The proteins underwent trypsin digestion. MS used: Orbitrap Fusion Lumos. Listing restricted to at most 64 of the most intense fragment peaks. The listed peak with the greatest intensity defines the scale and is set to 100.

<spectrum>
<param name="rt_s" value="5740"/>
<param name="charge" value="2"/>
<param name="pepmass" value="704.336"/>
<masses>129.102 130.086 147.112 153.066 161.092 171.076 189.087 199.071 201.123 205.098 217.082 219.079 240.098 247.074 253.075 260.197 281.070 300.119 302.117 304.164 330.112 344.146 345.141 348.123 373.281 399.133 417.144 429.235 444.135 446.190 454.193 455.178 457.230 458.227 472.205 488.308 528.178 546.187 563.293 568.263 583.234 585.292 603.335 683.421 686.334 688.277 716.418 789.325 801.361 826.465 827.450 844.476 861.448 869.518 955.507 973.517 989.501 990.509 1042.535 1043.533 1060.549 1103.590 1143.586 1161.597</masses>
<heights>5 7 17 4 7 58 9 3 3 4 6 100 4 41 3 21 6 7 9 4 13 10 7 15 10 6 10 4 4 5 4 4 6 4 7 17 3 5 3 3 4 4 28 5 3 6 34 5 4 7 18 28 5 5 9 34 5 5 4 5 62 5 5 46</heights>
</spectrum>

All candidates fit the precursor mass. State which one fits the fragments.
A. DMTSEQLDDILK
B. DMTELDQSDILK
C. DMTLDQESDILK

A, that is, DMTSEQLDDILK.

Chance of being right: 99%
Annotation:
y1 147.11
y2 260.20
y3 373.28
y4 488.31
y5 603.34
y6 716.42
y7 844.48
y8 973.52
y9 1060.55
y10 1161.60
b2 247.07
b3 348.12
y1-H2O 129.10
y1-NH3 130.09
y7-H2O 826.47
y7-NH3 827.45
y8-H2O 955.51
y9-H2O 1042.54
y9-NH3 1043.53
y10-H2O 1143.59
b3-H2O 330.11
b4-H2O 417.14
b5-H2O 546.19
a2 219.08
int TS-CO 161.09
int TS-H2O 171.08
int TS 189.09
int SE-H2O 199.07
int SE 217.08
int LDD 344.15
int SEQ 345.14
int TSEQ 446.19
int LDDI 457.23
int SEQL 458.23
int QLDD 472.21